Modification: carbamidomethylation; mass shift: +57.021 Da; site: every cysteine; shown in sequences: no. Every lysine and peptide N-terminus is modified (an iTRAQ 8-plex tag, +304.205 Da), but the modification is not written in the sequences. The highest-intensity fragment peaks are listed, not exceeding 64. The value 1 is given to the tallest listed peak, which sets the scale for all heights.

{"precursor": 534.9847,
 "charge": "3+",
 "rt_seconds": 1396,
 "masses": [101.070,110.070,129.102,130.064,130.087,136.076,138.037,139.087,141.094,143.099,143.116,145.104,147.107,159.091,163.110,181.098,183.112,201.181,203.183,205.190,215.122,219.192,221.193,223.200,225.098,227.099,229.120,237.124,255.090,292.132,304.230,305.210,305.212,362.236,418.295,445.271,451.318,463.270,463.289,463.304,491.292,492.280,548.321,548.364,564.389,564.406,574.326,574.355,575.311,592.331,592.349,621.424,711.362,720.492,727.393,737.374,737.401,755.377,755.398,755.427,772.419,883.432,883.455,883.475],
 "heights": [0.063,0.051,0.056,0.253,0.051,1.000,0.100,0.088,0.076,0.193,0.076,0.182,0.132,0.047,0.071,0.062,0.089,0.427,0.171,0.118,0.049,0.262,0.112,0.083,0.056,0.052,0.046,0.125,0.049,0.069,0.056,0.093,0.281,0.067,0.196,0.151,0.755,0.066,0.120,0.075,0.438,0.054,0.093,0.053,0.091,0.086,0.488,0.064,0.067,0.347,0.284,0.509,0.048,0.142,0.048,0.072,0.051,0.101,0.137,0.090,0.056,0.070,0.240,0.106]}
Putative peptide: WTYQVGLK
Certainty: 99%
Mods: only the fixed ones | Calculated mass: 1601.9391 Da | Error: -4.2 ppm | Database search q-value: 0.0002 | Measured neutral mass: 1601.932 Da | Residues the ladder does not order: none
Ions assigned:
136.08	immonium Y
451.32	y1
621.42	y3
574.33	b2-18
491.29	b1
592.33	b2
305.21	intact tag
883.46	b4
720.49	y4
755.40	b3
548.32	y7-17^2
564.41	y2
463.30	a1
101.07	immonium Q
737.40	b3-18
159.09	immonium W

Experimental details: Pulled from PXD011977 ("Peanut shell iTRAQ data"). The biological material was derived from Arachis hypogaea. Recorded for this sample: run type: fraction series; material: shell; extract: high-pH reversed-phase peptide fraction; itraq channels: mixed treatment conditions. Digest: trypsin. The experiment used TripleTOF 5600 as its mass spectrometer.